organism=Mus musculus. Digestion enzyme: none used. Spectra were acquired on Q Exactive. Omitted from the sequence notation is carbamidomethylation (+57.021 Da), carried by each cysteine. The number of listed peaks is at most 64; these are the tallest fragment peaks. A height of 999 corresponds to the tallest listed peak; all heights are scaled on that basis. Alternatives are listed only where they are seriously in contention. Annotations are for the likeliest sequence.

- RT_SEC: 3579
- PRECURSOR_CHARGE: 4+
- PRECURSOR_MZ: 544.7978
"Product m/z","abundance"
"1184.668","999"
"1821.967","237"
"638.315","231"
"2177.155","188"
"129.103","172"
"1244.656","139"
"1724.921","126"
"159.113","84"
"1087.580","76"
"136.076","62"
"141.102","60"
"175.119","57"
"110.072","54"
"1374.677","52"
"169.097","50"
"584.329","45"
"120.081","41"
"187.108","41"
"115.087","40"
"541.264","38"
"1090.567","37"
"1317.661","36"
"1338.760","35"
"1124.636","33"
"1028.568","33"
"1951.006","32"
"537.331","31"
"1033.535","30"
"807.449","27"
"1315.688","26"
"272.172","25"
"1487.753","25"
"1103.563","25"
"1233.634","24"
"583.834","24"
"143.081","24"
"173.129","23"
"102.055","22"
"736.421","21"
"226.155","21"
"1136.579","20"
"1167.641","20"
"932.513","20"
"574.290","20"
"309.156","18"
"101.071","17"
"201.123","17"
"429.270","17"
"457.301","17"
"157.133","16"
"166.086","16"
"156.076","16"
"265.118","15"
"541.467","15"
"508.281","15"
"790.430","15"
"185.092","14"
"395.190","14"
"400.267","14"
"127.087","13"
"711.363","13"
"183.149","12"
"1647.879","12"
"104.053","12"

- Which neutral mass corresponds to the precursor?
  First m/z − 1.00728, then × 4: 2175.162 Da.

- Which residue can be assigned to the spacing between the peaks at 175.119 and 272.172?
  Gap of 97.053 observed, consistent with residue mass 97.053 for proline (P).

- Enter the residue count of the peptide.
  Length: 21 residues.

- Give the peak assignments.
  E immonium (102.055), H immonium (110.072), y1 (175.119), b2 (226.155), y2 (272.172), y3 (400.267), y10-H2O²⁺ (508.281), y4 (537.331), y7 (736.421), y8-NH3 (790.430), b8 (932.513), y11 (1090.567), y13 (1244.656), y14 (1315.688), y19 (1951.006)

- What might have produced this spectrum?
  PKHCPLKAPGGPEAGAAHKPR
Estimated probability: 90%

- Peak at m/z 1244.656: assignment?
  The peak at m/z 1244.656 is assigned to y13, which represents the last 13 residues (PGGPEAGAAHKPR), charge 1+.

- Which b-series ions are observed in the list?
  b2 and b8.

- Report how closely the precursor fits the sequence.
  Compared with the calculated m/z (544.7944), the error amounts to +6.3 ppm.